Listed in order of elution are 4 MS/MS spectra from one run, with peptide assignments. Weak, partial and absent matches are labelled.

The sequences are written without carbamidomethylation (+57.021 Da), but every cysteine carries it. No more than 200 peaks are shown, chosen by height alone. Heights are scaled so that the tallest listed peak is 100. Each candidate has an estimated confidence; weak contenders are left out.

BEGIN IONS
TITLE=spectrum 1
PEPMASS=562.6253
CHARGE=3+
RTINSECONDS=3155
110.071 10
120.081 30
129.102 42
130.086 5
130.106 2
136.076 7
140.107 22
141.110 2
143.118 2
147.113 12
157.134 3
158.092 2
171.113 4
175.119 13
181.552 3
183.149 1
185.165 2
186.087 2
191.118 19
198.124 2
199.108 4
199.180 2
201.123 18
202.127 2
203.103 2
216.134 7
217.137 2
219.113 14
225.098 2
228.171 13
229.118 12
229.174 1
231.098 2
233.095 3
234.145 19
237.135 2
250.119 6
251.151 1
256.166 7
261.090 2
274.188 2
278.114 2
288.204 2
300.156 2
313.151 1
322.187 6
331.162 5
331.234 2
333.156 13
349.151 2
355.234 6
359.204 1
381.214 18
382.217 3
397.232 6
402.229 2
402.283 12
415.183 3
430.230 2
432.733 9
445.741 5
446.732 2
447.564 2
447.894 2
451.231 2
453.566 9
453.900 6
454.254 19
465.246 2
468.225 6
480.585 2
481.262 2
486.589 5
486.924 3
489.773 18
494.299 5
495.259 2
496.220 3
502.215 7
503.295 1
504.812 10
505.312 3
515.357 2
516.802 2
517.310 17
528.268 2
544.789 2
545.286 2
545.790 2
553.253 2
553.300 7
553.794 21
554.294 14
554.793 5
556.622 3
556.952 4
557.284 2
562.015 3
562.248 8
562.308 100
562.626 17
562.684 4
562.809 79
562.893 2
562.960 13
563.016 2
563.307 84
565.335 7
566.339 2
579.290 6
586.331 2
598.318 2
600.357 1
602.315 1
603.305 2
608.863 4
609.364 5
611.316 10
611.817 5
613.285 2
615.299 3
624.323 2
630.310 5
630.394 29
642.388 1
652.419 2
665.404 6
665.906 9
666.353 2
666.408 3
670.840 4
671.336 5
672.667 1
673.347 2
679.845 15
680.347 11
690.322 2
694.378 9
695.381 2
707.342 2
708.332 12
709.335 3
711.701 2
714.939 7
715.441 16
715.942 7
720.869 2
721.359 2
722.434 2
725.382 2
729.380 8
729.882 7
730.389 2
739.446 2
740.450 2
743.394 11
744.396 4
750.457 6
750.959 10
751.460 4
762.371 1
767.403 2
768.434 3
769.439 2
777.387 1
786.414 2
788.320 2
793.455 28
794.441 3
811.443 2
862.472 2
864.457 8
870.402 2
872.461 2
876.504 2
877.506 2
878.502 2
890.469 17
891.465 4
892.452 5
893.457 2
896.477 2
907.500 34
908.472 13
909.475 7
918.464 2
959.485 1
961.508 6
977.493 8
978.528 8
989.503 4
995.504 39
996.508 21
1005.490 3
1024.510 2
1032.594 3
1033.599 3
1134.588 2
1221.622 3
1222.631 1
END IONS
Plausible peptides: {"DLVHSNKK[Propionyl]EQEFR": "good"}
Interpreted peaks:
ion	m/z
y1	175.119
y2	322.187
y3	451.231
y4	579.290
y5	708.332
y6	892.452
y6^2	446.732
y8	1134.588
y9	1221.622
y9^2	611.316
y10^2	679.845
y10^3	453.566
y11^2	729.380
y11^3	486.589
b2	229.118
b4	465.246
b8^2	489.773
y1-NH3	158.092
y5-H2O	690.322
y9-H2O^2	602.315
y10-H2O^2	670.840
y10-NH3^2	671.336
y11-NH3^2	720.869
b7-NH3	777.387
b8-NH3	961.508
b8-NH3^2	481.262
b9-H2O^2	545.286
a2	201.123
parent-H2O^3	556.622
parent-NH3^3	556.952
parent^3	562.626
H immonium	110.071
F immonium	120.081
a2+i	202.127
y10^3+i	453.900
y11^3+i	486.924
b9-H2O^2+i	545.790
parent-NH3^3+i	557.284
y9^2+i	611.817
y10^2+i	680.347
y5+i	709.335
y11^2+i	729.882
y11^2+2i	730.389
y6+i	893.457
y9+i	1222.631

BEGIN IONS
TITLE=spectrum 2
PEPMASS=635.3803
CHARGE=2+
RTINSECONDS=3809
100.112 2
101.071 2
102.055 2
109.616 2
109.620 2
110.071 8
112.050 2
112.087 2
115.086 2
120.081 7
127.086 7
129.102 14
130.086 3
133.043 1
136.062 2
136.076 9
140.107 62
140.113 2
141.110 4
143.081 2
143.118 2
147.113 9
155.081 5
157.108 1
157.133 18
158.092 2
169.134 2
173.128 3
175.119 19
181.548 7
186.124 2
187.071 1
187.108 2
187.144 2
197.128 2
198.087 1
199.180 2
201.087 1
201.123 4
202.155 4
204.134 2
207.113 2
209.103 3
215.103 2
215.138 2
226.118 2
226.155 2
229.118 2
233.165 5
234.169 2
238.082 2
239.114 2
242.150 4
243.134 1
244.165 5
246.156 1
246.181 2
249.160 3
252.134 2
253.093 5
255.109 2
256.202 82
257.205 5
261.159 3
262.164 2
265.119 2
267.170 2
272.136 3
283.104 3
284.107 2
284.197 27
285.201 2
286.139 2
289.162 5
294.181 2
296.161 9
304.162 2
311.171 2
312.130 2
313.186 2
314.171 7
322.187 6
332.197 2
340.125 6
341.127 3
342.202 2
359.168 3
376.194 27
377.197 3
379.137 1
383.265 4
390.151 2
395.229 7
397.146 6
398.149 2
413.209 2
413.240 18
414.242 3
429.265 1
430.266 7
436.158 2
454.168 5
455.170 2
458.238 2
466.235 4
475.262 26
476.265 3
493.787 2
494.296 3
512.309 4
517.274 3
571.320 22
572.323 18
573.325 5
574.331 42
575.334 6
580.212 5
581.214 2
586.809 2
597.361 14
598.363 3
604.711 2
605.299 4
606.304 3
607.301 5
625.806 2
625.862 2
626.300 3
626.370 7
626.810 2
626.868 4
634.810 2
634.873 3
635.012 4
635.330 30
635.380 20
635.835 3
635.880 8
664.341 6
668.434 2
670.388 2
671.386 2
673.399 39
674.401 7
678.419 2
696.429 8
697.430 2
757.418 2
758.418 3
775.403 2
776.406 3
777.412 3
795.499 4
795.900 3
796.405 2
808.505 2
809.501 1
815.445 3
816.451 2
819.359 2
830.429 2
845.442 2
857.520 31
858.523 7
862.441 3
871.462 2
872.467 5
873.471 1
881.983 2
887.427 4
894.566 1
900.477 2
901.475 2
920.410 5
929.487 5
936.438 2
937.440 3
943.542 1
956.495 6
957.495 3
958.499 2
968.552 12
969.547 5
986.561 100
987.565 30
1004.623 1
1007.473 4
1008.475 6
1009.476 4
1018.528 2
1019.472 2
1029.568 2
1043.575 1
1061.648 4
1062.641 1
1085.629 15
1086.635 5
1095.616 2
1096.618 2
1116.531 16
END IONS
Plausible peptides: {"K[Propionyl]VEK[Propionyl]VVVSNR": "good"}
Interpreted peaks:
ion	m/z
y1	175.119
y2	289.162
y3	376.194
y4	475.262
y5	574.331
y6	673.399
y7	857.520
y7^2	429.265
y8	986.561
y8^2	493.787
y9	1085.629
b2	284.197
b3	413.240
b4	597.361
b5	696.429
b6	795.499
b7	894.566
y1-H2O	157.108
y1-NH3	158.092
y2-NH3	272.136
y3-NH3	359.168
y4-NH3	458.238
y8-H2O	968.552
b2-NH3	267.170
b3-H2O	395.229
b5-H2O	678.419
a1	157.133
a2	256.202
a5	668.434
parent-H2O^2	626.370
parent^2	635.380
internal VS	187.108
internal VE-CO	201.123
internal VE	229.118
internal EK[Propionyl]-H2O	296.161
internal EK[Propionyl]	314.171
internal K[Propionyl]VV	383.265
internal VEK[Propionyl]V	512.309
E immonium	102.055
R-NH3 immonium	112.087
a2+i	257.205
b2+i	285.201
y3+i	377.197
b3+i	414.242
y4+i	476.265
y5+i	575.334
b4+i	598.363
parent-H2O^2+i	626.868
parent^2+i	635.880
y6+i	674.401
b5+i	697.430
y7+i	858.523
y8+i	987.565
y9+i	1086.635

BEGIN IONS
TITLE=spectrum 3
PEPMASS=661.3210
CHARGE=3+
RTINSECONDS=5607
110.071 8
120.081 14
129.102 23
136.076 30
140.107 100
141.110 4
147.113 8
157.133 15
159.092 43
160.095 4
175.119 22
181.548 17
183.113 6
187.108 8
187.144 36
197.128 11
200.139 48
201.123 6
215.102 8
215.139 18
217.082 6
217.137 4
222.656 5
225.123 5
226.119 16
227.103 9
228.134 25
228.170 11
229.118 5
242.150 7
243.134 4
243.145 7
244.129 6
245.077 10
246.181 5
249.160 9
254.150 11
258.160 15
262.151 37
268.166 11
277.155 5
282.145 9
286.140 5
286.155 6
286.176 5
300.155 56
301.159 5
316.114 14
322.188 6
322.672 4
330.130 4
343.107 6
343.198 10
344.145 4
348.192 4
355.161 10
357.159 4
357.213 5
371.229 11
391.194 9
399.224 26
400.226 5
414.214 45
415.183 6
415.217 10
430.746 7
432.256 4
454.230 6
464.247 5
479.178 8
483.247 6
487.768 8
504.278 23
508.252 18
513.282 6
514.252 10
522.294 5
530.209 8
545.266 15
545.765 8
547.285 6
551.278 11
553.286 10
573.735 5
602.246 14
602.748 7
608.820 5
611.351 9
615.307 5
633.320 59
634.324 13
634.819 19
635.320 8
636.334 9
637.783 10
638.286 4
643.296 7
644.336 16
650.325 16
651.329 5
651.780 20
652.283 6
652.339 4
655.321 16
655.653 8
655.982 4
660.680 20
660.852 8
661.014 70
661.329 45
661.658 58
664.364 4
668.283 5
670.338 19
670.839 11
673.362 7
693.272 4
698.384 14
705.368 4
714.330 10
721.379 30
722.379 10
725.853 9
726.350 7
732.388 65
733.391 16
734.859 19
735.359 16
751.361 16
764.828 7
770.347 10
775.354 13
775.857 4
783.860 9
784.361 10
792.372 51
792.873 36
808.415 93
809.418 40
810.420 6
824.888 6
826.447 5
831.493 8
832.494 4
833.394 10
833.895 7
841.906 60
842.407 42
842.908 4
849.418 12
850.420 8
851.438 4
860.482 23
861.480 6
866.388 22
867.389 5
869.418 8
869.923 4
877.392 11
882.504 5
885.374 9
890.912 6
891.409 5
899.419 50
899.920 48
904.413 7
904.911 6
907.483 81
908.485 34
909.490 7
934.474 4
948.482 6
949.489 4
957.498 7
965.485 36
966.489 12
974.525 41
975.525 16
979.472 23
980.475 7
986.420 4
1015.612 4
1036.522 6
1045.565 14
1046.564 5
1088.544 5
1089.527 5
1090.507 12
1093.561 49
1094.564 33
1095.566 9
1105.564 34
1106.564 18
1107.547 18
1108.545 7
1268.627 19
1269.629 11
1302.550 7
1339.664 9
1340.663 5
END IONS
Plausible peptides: {"K[Propionyl]DVDEAYMNKVELESR": "fair", "[Propionyl]-KDVDEAYMNKVELESR": "speculative"}
Interpreted peaks under the best match:
ion	m/z
y1	175.119
y2	262.151
y3	391.194
y4	504.278
y5	633.320
y6	732.388
y7	860.482
y7^2	430.746
y8	974.525
y8^2	487.768
y9	1105.564
y9^2	553.286
y10	1268.627
y10^2	634.819
y11	1339.664
y11^2	670.338
y12^2	734.859
y13^2	792.372
y14^2	841.906
y15^2	899.419
b2	300.155
b3	399.224
b4	514.252
b5	643.296
b6	714.330
b7	877.392
y4-NH3^2	244.129
y5-H2O	615.307
y8-NH3	957.498
y9-NH3	1088.544
y12-H2O^2	725.853
y13-NH3^2	783.860
y14-NH3^2	833.394
y15-NH3^2	890.912
b2-H2O	282.145
a1	157.133
a3	371.229
parent-H2O^3	655.321
internal DV-CO	187.108
internal VE-CO	201.123
internal DV	215.102
internal EL-CO	215.139
internal ES	217.082
internal EL-H2O	225.123
internal KV	228.170
internal VE	229.118
internal EL	243.134
internal NK	243.145
internal DE	245.077
internal DEA	316.114
internal DVD	330.130
internal VDE	344.145
internal KVE	357.213
internal VDEA	415.183
internal DEAY	479.178
Y immonium	136.076
b2+i	301.159
b3+i	400.226
y5+i	634.324
y10^2+i	635.320
parent-H2O^3+i	655.653
parent-H2O^3+2i	655.982
y11^2+i	670.839
y12-H2O^2+i	726.350
y6+i	733.391
y12^2+i	735.359
y13-NH3^2+i	784.361
y13^2+i	792.873
y14-NH3^2+i	833.895
y14^2+i	842.407
y14^2+2i	842.908
y7+i	861.480
y15-NH3^2+i	891.409
y15^2+i	899.920
y8+i	975.525
y9+i	1106.564
y10+i	1269.629
y11+i	1340.663

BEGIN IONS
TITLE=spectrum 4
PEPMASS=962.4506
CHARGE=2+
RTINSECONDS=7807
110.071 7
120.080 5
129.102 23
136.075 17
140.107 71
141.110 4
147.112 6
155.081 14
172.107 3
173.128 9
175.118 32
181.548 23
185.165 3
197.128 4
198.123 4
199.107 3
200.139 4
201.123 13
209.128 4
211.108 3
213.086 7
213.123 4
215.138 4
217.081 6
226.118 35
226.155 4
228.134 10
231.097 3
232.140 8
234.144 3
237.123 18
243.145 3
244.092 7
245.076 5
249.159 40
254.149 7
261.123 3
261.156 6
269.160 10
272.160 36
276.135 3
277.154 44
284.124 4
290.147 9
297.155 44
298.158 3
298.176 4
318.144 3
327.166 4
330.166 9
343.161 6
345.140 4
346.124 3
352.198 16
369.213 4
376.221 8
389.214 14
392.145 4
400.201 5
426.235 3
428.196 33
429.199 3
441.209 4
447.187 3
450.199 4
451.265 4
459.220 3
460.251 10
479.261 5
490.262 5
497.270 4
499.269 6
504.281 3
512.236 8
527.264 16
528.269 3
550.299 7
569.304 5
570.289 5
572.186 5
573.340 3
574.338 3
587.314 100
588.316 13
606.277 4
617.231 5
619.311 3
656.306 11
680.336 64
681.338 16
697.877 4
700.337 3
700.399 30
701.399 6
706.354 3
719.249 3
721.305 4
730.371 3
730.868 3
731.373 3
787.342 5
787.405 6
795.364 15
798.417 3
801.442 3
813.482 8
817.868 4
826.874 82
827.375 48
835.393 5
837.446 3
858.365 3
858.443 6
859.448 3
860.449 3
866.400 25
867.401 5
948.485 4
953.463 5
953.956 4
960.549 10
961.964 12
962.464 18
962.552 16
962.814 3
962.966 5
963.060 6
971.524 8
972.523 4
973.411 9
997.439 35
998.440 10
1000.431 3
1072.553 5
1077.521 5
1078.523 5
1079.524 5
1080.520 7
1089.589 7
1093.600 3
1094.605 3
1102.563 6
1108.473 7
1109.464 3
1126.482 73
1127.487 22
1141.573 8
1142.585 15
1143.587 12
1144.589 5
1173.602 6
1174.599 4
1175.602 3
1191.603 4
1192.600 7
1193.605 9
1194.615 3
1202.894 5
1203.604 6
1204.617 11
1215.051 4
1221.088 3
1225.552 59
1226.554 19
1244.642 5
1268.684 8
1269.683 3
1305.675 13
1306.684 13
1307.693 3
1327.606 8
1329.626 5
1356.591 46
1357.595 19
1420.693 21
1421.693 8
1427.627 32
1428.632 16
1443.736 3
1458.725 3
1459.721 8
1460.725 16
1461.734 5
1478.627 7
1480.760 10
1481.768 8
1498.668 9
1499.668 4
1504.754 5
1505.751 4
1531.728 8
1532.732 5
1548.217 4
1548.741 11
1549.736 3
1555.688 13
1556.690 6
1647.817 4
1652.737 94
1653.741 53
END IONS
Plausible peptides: {"SK[Propionyl]PGAAMVEMADGYAVDR": "good"}
Interpreted peaks:
ion	m/z
y1	175.118
y2	290.147
y3	389.214
y4	460.251
y6	680.336
y7	795.364
y8	866.400
y9	997.439
y10	1126.482
y11	1225.552
y12	1356.591
y13	1427.627
y14	1498.668
y15	1555.688
y16	1652.737
y16^2	826.874
b2	272.160
b3	369.213
b4	426.235
b5	497.270
b8	798.417
y10-H2O	1108.473
b2-H2O	254.149
b5-H2O	479.261
b6-H2O	550.299
internal PG	155.081
internal PGA	226.118
internal ADG	244.092
internal PGAA	297.155
internal PGAAM	428.196
internal PGAAMV	527.264
Y immonium	136.075
internal PGAA+i	298.158
internal PGAAM+i	429.199
internal PGAAMV+i	528.269
y6+i	681.338
y16^2+i	827.375
y8+i	867.401
y9+i	998.440
y10+i	1127.487
y11+i	1226.554
y12+i	1357.595
y13+i	1428.632
y14+i	1499.668
y15+i	1556.690
y16+i	1653.741

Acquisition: Organisms in this study: Escherichia coli and Homo sapiens. Sample details: strain: A549; material: cells; treatment: 4% formaldehyde fixation; dose: 1 mM labeling reagent; time: 30 min labeling; medium: Ham's F-12K with 10% FBS. Protein cleavage by trypsin. Precursors were fragmented using HCD; instrument: Orbitrap Eclipse.